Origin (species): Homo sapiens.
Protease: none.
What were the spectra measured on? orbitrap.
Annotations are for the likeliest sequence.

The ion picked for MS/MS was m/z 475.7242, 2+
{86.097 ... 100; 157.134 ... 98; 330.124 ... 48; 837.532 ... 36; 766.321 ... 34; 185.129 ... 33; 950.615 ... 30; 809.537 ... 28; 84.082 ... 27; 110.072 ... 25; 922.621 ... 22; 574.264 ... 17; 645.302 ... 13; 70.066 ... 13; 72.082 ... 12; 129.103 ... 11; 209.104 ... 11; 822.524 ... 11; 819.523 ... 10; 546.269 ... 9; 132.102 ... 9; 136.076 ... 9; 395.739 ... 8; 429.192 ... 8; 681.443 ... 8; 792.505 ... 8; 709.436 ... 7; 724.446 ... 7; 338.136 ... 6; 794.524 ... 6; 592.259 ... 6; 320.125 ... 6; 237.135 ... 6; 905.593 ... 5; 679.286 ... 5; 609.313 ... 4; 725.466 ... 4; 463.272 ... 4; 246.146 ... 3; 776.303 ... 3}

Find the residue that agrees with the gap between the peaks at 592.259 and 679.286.
Difference 87.027, in line with serine (S) (residue mass 87.032).

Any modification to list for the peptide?
The answer is no.

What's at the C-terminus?
Cysteine, symbol C.

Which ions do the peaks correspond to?
y(3) (330.124), y(4) (429.192), y(5) (592.259), y(6) (679.286), y(7) (766.321), b(2) (185.129), a(2) (157.134), int HA (209.104), int VH (237.135), int SSY-H2O (320.125), int SSY (338.136), immonium V (72.082), immonium L/I (86.097), immonium H (110.072), immonium Y (136.076)

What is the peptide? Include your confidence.
ALSSYVHAC [confident, 99%]

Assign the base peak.
The ion immonium L/I gives the peak at m/z 86.097; it corresponds to the immonium ion of leucine or isoleucine.